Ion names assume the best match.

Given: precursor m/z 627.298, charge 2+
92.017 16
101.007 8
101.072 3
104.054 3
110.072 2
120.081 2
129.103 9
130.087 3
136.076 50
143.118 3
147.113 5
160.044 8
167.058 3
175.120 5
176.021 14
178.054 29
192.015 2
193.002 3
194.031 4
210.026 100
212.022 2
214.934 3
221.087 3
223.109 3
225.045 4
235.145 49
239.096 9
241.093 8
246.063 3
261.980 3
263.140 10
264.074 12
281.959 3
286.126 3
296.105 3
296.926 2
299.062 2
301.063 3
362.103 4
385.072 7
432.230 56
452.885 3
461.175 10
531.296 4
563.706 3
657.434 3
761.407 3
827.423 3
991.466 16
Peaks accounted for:
* 147.11 = y1 +K
* 432.23 = y4 +PGM
* 531.30 = y5 +V
* 761.41 = y7 +MV
* 991.47 = y9 +DD
* 263.14 = b2 +YV
* 129.10 = y1-H2O
* 130.09 = y1-NH3
* 235.15 = a2
* 362.10 = int(DDM)
* 461.18 = int(VDDM)
* 104.05 = imm(M)
* 136.08 = imm(Y)
Call: YVDDMVVPGMK (prob. 0.99)
Mods: none; Calculated monoisotopic mass: 1252.5832 Da; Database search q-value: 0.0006; Neutral mass: 1252.581 Da; Order taken from the database: Y1-V2, M5-V6, P8-M10

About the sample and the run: The proteins underwent trypsin digestion. The instrument was Q Exactive.